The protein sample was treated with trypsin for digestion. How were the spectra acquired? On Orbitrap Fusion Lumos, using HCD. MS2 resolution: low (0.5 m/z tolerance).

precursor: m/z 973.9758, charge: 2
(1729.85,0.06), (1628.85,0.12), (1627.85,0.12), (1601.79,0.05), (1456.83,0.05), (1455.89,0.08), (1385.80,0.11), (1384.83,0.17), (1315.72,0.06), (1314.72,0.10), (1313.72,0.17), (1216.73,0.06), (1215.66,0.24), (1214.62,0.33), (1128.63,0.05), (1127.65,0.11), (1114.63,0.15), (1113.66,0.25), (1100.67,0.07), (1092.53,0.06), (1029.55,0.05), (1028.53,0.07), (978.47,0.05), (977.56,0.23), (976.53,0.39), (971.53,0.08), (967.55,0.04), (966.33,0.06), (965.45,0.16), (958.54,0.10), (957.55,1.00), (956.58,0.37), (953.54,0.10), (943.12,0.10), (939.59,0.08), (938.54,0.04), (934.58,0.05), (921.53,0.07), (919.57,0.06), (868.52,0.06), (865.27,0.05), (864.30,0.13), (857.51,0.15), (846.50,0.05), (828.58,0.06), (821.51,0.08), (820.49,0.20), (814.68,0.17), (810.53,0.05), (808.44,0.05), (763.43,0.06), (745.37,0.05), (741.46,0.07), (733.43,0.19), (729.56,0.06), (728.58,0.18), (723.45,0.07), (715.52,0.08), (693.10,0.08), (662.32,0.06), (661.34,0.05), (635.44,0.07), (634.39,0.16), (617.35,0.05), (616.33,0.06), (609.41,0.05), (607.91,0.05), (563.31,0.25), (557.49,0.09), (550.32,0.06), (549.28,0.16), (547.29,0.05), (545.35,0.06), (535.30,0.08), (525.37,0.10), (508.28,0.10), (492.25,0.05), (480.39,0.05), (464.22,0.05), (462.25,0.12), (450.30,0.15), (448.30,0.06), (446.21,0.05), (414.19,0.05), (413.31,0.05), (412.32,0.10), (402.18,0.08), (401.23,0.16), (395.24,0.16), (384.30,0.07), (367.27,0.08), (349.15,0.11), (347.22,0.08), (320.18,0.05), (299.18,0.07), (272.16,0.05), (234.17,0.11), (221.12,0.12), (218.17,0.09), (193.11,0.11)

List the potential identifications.
GYVGDAAVTHGVGTISDEAK [firm]

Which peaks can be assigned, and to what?
y2 (218.17), y3 (347.22), y4 (462.25), y5 (549.28), y6 (662.32), y7 (763.43), y8 (820.49), y9 (919.57), y10 (976.53), y11 (1113.66), y11++ (557.49), y12 (1214.62), y12++ (607.91), y13 (1313.72), y14 (1384.83), y14++ (693.10), y15 (1455.89), y15++ (728.58), y17 (1627.85), y17++ (814.68), y18++ (864.30), b2 (221.12), b3 (320.18), b5 (492.25), b6 (563.31), b7 (634.39), b8 (733.43), b10 (971.53), b11 (1028.53), b12 (1127.65), b18 (1729.85), y7-H2O (745.37), b6-H2O (545.35), b7-H2O (616.33), b8-H2O (715.52), b10-H2O (953.54), a2 (193.11), a4 (349.15), a5 (464.22), a6 (535.30), y5 isotope (550.32), b7 isotope (635.44), y8 isotope (821.51), y10 isotope (977.56), b11 isotope (1029.55), y11 isotope (1114.63), b12 isotope (1128.63), y12 isotope (1215.66), y13 isotope (1314.72), y14 isotope (1385.80), y15 isotope (1456.83), y17 isotope (1628.85)

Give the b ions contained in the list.
b2, b3, b5, b6, b7, b8, b10, b11, b12 and b18.

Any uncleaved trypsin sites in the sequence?
No, none.